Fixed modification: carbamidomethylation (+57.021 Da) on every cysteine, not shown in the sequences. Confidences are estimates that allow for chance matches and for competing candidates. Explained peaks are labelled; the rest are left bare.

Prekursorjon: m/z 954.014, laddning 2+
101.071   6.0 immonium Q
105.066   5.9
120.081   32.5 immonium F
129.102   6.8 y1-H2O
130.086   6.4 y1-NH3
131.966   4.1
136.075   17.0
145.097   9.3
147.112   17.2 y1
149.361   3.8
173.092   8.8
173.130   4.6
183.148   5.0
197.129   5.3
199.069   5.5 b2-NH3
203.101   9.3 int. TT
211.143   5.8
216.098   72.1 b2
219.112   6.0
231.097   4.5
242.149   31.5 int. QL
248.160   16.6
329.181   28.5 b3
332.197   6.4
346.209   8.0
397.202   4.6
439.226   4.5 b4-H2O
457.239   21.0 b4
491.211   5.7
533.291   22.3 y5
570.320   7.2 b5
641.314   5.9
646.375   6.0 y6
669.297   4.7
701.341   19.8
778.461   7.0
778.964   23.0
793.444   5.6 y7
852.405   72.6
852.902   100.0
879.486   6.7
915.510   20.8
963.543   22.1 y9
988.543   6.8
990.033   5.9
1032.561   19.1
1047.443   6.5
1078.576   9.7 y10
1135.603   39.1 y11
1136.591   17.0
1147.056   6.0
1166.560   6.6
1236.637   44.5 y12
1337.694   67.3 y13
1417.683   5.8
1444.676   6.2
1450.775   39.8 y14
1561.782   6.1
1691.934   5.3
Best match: SQLQLTTGN[Deamidated]GLFLSEGLK - 99%
Modified residues: deamidation on N9
Chemical formula: C84H139N21O29
Theoretical neutral mass: 1906.0048 Da
Explained intensity: 52%
Backbone bonds with an ion: 12 of 17
From protein: Alpha-1-antitrypsin (SERPINA1, P01009)
Protein positions: 132-149
Species: Homo sapiens
Order not shown by the fragments: S1-Q2, G10-L11, S14-L17

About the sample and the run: The material is from Homo sapiens. Conditions of this sample: fraction: 10. For these spectra the fragmentation method was HCD.